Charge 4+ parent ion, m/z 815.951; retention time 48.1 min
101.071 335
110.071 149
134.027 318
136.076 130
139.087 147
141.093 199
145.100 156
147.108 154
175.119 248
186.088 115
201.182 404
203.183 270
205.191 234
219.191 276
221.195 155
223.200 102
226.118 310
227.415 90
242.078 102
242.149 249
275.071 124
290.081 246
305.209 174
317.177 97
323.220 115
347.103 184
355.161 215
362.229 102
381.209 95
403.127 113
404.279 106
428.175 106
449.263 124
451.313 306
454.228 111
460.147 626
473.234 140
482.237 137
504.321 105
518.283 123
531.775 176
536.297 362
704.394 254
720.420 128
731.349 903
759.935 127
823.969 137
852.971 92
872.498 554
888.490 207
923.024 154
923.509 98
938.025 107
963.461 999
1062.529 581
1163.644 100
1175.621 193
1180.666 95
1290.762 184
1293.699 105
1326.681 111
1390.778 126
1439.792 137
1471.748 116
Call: (+304.21)-GSSPAGSDVIQLTPQEVTVTLRPGDK(+304.21)
Conf.: 0.99
Modifications: an iTRAQ 8-plex tag on the N-terminus and an iTRAQ 8-plex tag on K26 | Formula: C127[13C]14H238N38[15N]2O47 | Calculated monoisotopic mass: 3259.7873 Da | Bonds covered: 14 of 25 | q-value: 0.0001 | Precursor neutral mass: 3259.775 Da
Fragment ions: 101.07 -> immonium Q, 226.12 -> int. PAG, 305.21 -> cleaved tag, 355.16 -> int. PQE, 362.23 -> b(1), 428.18 -> int. PAGSD, 449.26 -> b(2), 451.31 -> y(1), 454.23 -> int. PQEV, 518.28 -> b(3)-H2O, 536.30 -> b(3), 704.39 -> b(5), 720.42 -> y(4), 759.94 -> y(11)^2, 823.97 -> y(12)^2, 872.50 -> y(13)^2, 923.02 -> y(14)^2, 963.46 -> b(8), 1062.53 -> b(9), 1175.62 -> b(10), 1290.76 -> y(9)

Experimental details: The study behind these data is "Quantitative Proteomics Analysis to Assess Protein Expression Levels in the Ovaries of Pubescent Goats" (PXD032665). Material from Capra hircus was analysed. Proteins were proteolysed with trypsin. Mass spectrometer used: Q Exactive HF.